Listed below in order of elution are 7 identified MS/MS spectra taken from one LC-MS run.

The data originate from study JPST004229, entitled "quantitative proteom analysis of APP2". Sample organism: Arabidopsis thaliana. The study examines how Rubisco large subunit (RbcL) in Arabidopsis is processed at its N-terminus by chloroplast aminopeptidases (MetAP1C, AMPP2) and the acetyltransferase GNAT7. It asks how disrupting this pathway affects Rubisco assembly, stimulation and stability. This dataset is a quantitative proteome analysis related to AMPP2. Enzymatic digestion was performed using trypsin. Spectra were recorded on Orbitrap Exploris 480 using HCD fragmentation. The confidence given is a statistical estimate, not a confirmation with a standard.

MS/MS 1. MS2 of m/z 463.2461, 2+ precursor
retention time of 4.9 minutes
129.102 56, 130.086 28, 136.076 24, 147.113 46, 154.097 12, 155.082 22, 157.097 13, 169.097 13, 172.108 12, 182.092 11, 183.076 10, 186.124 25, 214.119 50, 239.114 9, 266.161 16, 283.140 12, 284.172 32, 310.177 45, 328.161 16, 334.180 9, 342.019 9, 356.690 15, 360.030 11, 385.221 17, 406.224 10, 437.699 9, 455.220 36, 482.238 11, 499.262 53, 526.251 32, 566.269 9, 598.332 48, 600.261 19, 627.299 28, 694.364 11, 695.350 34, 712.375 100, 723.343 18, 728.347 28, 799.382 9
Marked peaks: 147.113 -> y1 +K; 284.172 -> y2 +H; 385.221 -> y3 +T; 499.262 -> y4 +N; 598.332 -> y5 +V; 712.375 -> y6 +N; 356.690 -> y6(2+); 406.224 -> y7(2+) +V; 214.119 -> b3 +GGV; 328.161 -> b4 +N; 129.102 -> y1-H2O; 130.086 -> y1-NH3; 266.161 -> y2-H2O; 482.238 -> y4-NH3; 694.364 -> y6-H2O; 695.350 -> y6-NH3; 186.124 -> a3; 157.097 -> internal-GV; 239.114 -> internal-TH
Hits:
#1 GGVNVNTHK 99%
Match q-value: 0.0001 | Order not shown by the fragments: none

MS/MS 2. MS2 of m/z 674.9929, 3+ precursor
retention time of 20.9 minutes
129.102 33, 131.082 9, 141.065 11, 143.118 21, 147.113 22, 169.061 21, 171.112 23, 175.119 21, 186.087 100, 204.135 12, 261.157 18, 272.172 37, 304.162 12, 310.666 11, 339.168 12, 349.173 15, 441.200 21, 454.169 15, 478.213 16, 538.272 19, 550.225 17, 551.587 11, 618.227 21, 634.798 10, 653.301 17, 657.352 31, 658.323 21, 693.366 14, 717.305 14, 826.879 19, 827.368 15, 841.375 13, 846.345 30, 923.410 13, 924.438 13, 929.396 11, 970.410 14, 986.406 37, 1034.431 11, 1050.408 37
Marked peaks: 175.119 -> y1 +R; 272.172 -> y2 +P; 538.272 -> y4 +HE; 653.301 -> y5 +D; 841.375 -> y7 +ST; 826.879 -> y15(2+); 171.112 -> b2 +AV; 693.366 -> b8; 970.410 -> y8-H2O; 550.225 -> y9-NH3(2+); 143.118 -> a2; 186.087 -> internal-GGA
Hits:
#1 AVLSHGGAITQM(ox)STDHEPR 90%
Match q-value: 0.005 | Order not shown by the fragments: A1-V2, L3-S4, H5-A8, I9-M12, S13-T14, H16-E17

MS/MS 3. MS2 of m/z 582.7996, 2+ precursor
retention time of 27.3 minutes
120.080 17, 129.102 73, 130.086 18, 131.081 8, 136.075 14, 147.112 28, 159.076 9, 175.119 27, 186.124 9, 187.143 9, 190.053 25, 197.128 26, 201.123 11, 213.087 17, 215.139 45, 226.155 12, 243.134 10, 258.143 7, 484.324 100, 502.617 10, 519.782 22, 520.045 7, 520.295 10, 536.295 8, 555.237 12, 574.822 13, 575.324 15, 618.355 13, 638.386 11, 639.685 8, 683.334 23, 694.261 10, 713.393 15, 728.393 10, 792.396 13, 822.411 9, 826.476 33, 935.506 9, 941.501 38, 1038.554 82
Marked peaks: 147.112 -> y1 +K; 792.396 -> y7; 159.076 -> b2 +SA; 129.102 -> y1-H2O; 130.086 -> y1-NH3; 186.124 -> y2-H2O; 728.393 -> y7-CH4SO; 131.081 -> a2
Hits:
#1 SATLAM(ox)LQEGK 90%
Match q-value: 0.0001 | Order not shown by the fragments: S1-A2, T3-L4, A5-G10

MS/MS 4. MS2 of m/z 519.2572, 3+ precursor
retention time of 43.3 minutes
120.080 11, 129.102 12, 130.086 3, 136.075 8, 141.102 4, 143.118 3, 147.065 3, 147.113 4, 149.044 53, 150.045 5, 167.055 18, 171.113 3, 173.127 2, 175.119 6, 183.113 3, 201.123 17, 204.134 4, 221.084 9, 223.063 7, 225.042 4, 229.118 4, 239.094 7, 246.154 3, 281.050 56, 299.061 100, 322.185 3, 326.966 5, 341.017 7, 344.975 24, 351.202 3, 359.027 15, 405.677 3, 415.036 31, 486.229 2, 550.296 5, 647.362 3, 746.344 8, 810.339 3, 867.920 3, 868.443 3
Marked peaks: 175.119 -> y1 +R; 810.339 -> y6; 405.677 -> y6(2+); 322.185 -> b3 +AIH; 550.296 -> b5 +LD; 647.362 -> b6 +P; 746.344 -> y6-CH4SO; 120.080 -> immonium F
Hits:
#1 AIHLDPVPFDM(ox)ER 90%
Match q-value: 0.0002 | Order not shown by the fragments: A1-H3, L4-D5, P8-E12

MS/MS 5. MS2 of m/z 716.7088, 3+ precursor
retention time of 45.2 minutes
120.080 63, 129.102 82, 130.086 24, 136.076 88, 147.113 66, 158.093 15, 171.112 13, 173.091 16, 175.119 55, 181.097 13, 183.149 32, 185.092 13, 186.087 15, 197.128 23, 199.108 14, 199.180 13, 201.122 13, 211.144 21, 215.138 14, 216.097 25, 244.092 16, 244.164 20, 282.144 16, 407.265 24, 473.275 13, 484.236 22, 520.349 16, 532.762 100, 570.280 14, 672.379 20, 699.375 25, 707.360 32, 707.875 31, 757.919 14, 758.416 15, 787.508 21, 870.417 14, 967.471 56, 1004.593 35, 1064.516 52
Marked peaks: 175.119 -> y1 +R; 870.417 -> y7; 967.471 -> y8 +P; 484.236 -> y8(2+); 1064.516 -> y9 +P; 532.762 -> y9(2+); 211.144 -> b2 +IP; 158.093 -> y1-NH3; 183.149 -> a2; 186.087 -> internal-GQ; 197.128 -> internal-PV; 120.080 -> immonium F; 136.076 -> immonium Y
Hits:
#1 IPVKDM(ox)VVSVPPYFGQAER 90%
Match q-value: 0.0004 | Order not shown by the fragments: I1-P2, V3-V10, Y13-E18

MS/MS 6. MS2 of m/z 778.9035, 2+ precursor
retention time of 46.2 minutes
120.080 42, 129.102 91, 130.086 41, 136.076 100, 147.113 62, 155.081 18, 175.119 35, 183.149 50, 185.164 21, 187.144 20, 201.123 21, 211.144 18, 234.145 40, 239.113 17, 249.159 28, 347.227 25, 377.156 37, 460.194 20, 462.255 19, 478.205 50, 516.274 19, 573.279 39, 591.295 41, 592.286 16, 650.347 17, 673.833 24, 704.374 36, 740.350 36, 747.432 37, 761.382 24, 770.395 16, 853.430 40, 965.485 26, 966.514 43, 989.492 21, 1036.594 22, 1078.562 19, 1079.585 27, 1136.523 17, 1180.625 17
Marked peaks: 147.113 -> y1 +K; 347.227 -> y3 +SL; 462.255 -> y4 +D; 853.430 -> y7 +PFF; 704.374 -> b6; 129.102 -> y1-H2O; 130.086 -> y1-NH3; 592.286 -> y5-NH3; 770.395 -> prec-NH3(2+); 120.080 -> immonium F
Hits:
#1 LM(ox)EKSVPFFDSLK 90%
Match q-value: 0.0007 | Order not shown by the fragments: L1-V6, P7-F9, S11-L12

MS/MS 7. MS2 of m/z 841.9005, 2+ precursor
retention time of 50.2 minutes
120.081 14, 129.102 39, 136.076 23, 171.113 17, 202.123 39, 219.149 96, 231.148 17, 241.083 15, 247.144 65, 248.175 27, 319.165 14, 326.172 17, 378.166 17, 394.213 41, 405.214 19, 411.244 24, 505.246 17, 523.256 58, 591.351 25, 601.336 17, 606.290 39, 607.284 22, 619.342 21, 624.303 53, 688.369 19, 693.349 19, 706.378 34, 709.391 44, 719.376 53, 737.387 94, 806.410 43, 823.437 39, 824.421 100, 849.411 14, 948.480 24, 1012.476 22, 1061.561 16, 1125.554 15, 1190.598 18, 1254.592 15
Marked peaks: 849.411 -> y7; 1012.476 -> y8 +Y; 1125.554 -> y9 +L; 1254.592 -> y10 +E; 948.480 -> y8-CH4SO; 1061.561 -> y9-CH4SO; 1190.598 -> y10-CH4SO; 241.083 -> b2-H2O; 136.076 -> immonium Y
Hits:
#1 EEGLELYEDM(ox)ILGR 90%
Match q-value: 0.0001 | Order not shown by the fragments: E1-L4, E8-R14